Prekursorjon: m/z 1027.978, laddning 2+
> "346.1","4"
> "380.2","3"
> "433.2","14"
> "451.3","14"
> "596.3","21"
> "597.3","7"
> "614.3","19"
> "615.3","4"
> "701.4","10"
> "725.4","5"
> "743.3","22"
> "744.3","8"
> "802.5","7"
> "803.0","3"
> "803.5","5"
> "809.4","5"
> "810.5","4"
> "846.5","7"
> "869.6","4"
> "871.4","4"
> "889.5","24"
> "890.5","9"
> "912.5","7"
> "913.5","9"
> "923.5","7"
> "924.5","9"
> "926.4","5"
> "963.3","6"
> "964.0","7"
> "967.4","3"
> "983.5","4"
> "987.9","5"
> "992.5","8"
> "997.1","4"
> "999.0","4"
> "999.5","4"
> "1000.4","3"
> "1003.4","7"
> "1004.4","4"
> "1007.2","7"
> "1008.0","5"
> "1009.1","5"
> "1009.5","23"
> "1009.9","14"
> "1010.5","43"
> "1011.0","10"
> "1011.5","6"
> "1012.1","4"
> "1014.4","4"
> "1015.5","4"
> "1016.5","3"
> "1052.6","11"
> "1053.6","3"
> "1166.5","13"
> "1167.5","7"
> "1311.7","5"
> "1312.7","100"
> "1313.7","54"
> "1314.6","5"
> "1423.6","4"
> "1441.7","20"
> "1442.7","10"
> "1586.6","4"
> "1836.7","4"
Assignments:
346.1: b3-18
433.2: b4-18
451.3: y1
596.3: b5-18
597.3: b5-18 iso1
614.3: y2 or b5
701.4: y3
725.4: b6-18
743.3: b6
744.3: b6 iso1
802.5: y4
803.0: y10^2
846.5: y11^2
871.4: y5-18
889.5: y5
890.5: y5 iso1
1003.4: b8
1004.4: b8 iso1
1052.6: y6
1053.6: y6 iso1
1166.5: b9
1167.5: b9 iso1
1312.7: y8
1313.7: y8 iso1
1423.6: b12-18
1441.7: y9
1442.7: y9 iso1
1586.6: b13-18
Candidate: [Acetyl]-SSFSYEPYYSTSYK[iTRAQ8plex]
Conf.: 0.99
Other candidates: none
Chemical formula: C89[13C]7H131N18[15N]O31 | Calculated monoisotopic mass: 2053.9464 Da | Share of listed intensity explained: 62% | Bonds covered: 9 of 13 | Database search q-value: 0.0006 | From protein: Neurofilament light polypeptide (NEFL, P07196) | Residues: 2-15 | Taxon: Homo sapiens | Neutral mass: 2053.941 Da | Residues whose order the peaks leave open: S1-F3, P7-Y8, S12-Y13

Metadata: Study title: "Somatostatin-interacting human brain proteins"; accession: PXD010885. Biological source: Homo sapiens. Streptavidin bead capture with biotinylated SST baits, acidic elution, TCEP reduction, 4-vinylpyridine alkylation, trypsin digestion, iTRAQ 8-plex labelling, pooled; C18 or high pH fractionation; nanoLC C18 on Orbitrap Fusion, SPS-MS3 (CID MS2, HCD MS3). Conditions of this sample: material: brain frontal lobe extract; clinical group: non-dementia postmortem; extract: streptavidin affinity capture eluate with biotinylated somatostatin peptide baits; mixed baits: SST28, SST14, SST14Δ7–10 control. Proteins were subjected to digestion with trypsin. Spectra were recorded on Orbitrap Fusion ETD using CID fragmentation. Fragment tolerance: 0.5 m/z.